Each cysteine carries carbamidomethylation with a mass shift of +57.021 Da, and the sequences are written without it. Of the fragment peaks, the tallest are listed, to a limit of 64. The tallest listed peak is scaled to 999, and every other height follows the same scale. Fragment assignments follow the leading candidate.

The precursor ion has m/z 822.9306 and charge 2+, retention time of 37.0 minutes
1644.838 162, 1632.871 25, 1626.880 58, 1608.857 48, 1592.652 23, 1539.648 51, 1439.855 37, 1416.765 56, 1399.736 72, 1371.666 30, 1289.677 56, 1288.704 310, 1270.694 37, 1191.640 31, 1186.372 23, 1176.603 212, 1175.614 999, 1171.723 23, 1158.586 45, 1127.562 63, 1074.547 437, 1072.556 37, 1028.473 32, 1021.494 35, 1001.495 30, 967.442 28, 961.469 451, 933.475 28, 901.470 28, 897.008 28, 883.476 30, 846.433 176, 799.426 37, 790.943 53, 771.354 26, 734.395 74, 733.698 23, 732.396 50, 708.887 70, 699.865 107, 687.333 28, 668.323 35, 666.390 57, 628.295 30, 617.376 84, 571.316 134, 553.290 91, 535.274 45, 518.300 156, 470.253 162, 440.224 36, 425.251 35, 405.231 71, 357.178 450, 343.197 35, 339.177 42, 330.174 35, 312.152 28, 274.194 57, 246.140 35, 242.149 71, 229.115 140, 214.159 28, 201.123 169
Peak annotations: 274.194 -> y2 | 405.231 -> y3 | 518.300 -> y4 | 617.376 -> y5 | 732.396 -> y6 | 846.433 -> y7 | 961.469 -> y8 | 1074.547 -> y9 | 1175.614 -> y10 | 1288.704 -> y11 | 1416.765 -> y12 | 708.887 -> y12++ | 229.115 -> b2 | 357.178 -> b3 | 470.253 -> b4 | 571.316 -> b5 | 799.426 -> b7 | 1028.473 -> b9 | 1127.562 -> b10 | 1371.666 -> b12 | 1158.586 -> y10-NH3 | 1270.694 -> y11-H2O | 1399.736 -> y12-NH3 | 699.865 -> y12-H2O++ | 339.177 -> b3-H2O | 553.290 -> b5-H2O | 666.390 -> b6-H2O | 201.123 -> a2 | 1644.838 -> precursor | 242.149 -> internal-IQ | 343.197 -> internal-QIT | 1176.603 -> y10 isotope
Top candidate: DIQITLDNDVLMVR
Estimated probability: 0.99
Modified residues: none; Elemental formula: C70H121N19O24S; Mass error: -5.2 ppm; Explained intensity: 82%; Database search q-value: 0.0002; Precursor neutral mass: 1643.847 Da; Order taken from the database: D1-I2, V13-R14

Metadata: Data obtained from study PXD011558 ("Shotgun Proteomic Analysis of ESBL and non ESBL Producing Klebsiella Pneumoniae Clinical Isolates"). The sample was sourced from Klebsiella pneumoniae subsp. pneumoniae KP5-1. Shotgun proteomics of clinical Klebsiella pneumoniae isolates, comparing isolates that produce extended-spectrum beta-lactamase (ESBL) with non-producers. Proteins reduced with DTT, alkylated with iodoacetamide and digested overnight with trypsin at 37°C; analysed by shotgun LC-MS/MS on a TripleTOF 5600. The protein sample was treated with trypsin for digestion. Acquisition was done on TripleTOF 5600.